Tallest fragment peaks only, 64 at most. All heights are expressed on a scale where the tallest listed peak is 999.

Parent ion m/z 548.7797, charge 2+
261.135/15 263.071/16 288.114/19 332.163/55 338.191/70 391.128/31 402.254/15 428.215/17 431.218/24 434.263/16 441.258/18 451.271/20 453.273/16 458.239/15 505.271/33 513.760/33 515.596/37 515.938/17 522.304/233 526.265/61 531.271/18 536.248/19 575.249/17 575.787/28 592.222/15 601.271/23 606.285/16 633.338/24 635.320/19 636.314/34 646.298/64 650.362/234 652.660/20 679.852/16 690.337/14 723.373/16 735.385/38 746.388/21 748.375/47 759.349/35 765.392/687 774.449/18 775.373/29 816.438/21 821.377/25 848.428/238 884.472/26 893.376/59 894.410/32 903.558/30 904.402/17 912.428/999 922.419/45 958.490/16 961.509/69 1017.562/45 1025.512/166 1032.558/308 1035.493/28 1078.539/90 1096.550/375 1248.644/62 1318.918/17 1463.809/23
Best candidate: ALM(ox)DQALYR
Probability correct: 65%
Could also be: ALM(ox)DQAIYR (35%)
These differ only by I and L, which have the same mass.
Fragment ions, taking the likeliest candidate: 263.071 -> int. M(ox)D, 332.163 -> b3, 391.128 -> int. M(ox)DQ, 428.215 -> int. DQAL, 451.271 -> y3, 505.271 -> y4-NH3, 522.304 -> y4, 575.249 -> b5, 633.338 -> y5-NH3, 646.298 -> b6, 650.362 -> y5, 748.375 -> y6-NH3, 765.392 -> y6, 848.428 -> y7-CH4SO, 894.410 -> y7-H2O, 912.428 -> y7, 961.509 -> y8-CH4SO, 1025.512 -> y8, 1096.550 -> parent

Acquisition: The sample material stems from Phytophthora nicotianae. Experimental condition: material: zoospore cell body membrane fraction; time: zoospore stage; medium: V8 liquid medium, then 2% water agar for 7 days, zoospores released in water; extract: membrane-enriched (Mem-PER), SDS-PAGE gel band in-gel tryptic digest. Cleavage enzyme: trypsin. Data acquired on timsTOF Pro.